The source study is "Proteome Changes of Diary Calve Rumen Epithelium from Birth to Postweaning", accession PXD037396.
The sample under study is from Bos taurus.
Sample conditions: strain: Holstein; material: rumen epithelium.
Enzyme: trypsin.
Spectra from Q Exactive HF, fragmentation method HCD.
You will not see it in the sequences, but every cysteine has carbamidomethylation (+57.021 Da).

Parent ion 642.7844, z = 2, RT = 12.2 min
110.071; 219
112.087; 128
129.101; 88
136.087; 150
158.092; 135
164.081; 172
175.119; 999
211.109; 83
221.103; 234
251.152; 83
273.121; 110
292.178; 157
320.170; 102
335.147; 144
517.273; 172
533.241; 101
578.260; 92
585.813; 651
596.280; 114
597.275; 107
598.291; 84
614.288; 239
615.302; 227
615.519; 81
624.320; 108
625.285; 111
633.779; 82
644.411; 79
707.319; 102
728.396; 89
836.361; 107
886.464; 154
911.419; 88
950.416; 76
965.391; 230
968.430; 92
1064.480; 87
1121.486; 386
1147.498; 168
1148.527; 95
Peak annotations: 175.119 (y1 +R), 335.147 (y2 +C), 707.319 (y6), 836.361 (y7 +E), 965.391 (y8 +E), 1064.480 (y9 +V), 1121.486 (y10 +G), 164.081 (b1 +(+26)-H), 221.103 (b2 +G), 320.170 (b3 +V), 578.260 (b5 +EE), 950.416 (b9), 158.092 (y1-NH3), 136.087 (a1), 292.178 (a3), 633.779 (precursor-H2O 2+), 110.071 (Imm-H), 112.087 (Imm-R-NH3)
Leading candidate: (+26)-HGVEETAAECR
Chance of being right: 85%
Calculated mass: 1283.5564 Da
Error: -1.7 ppm
Share of listed intensity explained: 54%
Cleavages seen: 7 of 10
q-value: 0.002
Protein: 17beta-estradiol 17-dehydrogenase (HSD17B13, Q29RS1)
Neutral mass: 1283.554 Da